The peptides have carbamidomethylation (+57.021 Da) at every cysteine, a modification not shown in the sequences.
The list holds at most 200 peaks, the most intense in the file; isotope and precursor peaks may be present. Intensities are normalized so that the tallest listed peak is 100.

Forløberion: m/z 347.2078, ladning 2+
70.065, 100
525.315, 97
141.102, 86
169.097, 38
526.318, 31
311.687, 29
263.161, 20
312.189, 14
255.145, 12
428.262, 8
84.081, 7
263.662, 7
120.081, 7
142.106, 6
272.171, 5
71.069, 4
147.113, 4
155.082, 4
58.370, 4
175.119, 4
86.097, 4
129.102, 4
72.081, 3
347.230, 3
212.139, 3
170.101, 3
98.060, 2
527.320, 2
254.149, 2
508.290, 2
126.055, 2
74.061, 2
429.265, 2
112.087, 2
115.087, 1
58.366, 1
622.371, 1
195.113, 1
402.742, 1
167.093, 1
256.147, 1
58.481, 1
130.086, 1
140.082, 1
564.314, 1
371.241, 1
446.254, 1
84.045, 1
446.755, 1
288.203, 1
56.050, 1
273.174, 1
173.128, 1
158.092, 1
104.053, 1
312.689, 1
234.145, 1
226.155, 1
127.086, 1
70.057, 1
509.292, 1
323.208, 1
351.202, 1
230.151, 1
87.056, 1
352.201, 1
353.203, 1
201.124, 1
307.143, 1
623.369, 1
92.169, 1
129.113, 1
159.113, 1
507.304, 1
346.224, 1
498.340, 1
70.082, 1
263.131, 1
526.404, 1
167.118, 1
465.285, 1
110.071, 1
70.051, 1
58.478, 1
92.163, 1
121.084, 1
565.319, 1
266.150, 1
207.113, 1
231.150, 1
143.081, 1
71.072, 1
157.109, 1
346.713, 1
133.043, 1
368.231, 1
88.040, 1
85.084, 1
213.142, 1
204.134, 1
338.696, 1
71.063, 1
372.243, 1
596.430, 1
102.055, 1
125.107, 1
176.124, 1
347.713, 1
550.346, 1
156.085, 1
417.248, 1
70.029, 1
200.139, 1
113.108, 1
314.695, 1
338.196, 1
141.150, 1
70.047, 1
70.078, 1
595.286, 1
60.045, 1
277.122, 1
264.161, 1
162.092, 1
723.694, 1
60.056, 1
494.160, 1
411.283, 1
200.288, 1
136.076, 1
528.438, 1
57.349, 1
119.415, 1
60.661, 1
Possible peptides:
1. APPGVPR	99%
Mods: none
Molecular formula: C31H52N10O8
Calculated monoisotopic mass: 692.3970 Da
Error: +5.9 ppm
Explained intensity: 85%
Cleavages seen: 6 of 6
Species: Mus musculus
Order taken from the database: none
Fragment annotation: 175.12 -> y1, 272.17 -> y2, 371.24 -> y3, 428.26 -> y4, 525.32 -> y5, 263.16 -> y5^2+, 622.37 -> y6, 311.69 -> y6^2+, 169.10 -> b2, 266.15 -> b3, 157.11 -> y1-H2O, 158.09 -> y1-NH3, 255.15 -> y2-NH3, 508.29 -> y5-NH3, 141.10 -> a2, 338.70 -> parent-NH3^2+, 127.09 -> int(PG-CO), 155.08 -> int(PG), 167.12 -> int(PP-CO), 195.11 -> int(PP), 254.15 -> int(PGV), 351.20 -> int(PPGV), 70.07 -> immonium P, 72.08 -> immonium V, 112.09 -> immonium R-NH3, 129.11 -> immonium R, 142.11 -> a2 isotope, 156.09 -> int(PG) isotope, 170.10 -> b2 isotope, 176.12 -> y1 isotope, 256.15 -> y2-NH3 isotope, 263.66 -> y5^2+ isotope, 264.16 -> y5^2+ 2nd isotope, 273.17 -> y2 isotope, 312.19 -> y6^2+ isotope, 312.69 -> y6^2+ 2nd isotope, 372.24 -> y3 isotope, 429.27 -> y4 isotope, 509.29 -> y5-NH3 isotope, 526.32 -> y5 isotope, 527.32 -> y5 2nd isotope, 623.37 -> y6 isotope

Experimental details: Sampled organism(s): Mus musculus. Sample details: material: brain tryptic digest; dose: 500 ng peptide injected. Protease: trypsin. These are HCD spectra acquired on Q Exactive.